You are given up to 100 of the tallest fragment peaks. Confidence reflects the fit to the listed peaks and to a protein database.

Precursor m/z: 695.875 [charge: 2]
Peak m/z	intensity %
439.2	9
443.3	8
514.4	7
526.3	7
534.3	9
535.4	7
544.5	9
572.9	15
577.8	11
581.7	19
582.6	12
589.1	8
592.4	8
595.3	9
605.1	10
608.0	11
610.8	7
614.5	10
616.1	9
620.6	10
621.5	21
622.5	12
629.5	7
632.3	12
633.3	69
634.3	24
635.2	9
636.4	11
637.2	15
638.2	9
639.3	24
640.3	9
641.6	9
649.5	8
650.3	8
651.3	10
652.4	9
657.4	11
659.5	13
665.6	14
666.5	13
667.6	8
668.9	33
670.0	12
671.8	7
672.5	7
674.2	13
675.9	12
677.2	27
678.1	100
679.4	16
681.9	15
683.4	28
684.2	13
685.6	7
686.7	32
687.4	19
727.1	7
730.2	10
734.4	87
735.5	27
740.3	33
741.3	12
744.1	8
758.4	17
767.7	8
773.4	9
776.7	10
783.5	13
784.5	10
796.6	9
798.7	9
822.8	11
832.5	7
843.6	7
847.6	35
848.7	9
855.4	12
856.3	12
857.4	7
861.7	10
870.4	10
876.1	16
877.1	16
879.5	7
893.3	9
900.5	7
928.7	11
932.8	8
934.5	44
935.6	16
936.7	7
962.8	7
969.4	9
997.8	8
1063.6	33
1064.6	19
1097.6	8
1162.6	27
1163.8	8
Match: EVVESLTPFLEK
Match probability: 99%
Other possibilities: none found
Mods: none
Calculated mass: 1389.7391 Da
Explained intensity: 32%
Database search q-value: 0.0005
Observed mass: 1389.735 Da
Order not shown by the fragments: E1-V2, P8-K12
Peak labels:
mz,ion
633.3,y5
734.4,y6
847.6,y7
934.5,y8
1063.6,y9
1162.6,y10
657.4,b6
758.4,b7
439.2,b4-H2O
526.3,b5-H2O
1097.6,b10-H2O
686.7,precursor-H2O++
634.3,y5 isotope
735.5,y6 isotope
848.7,y7 isotope
935.6,y8 isotope
1064.6,y9 isotope
1163.8,y10 isotope

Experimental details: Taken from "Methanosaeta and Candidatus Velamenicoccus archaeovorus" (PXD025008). Experimental condition: run type: fraction series; organism: Methanosaeta and Candidatus Velamenicoccus archaeovorus (enrichment culture); material: cells; medium: methanogenic medium with limonene as carbon source; fraction: gel slice 01. Cleaved with trypsin. MS instrument: LTQ Orbitrap Velos | fragmentation: CID. Fragment masses are of low resolution, good to about 0.5 m/z.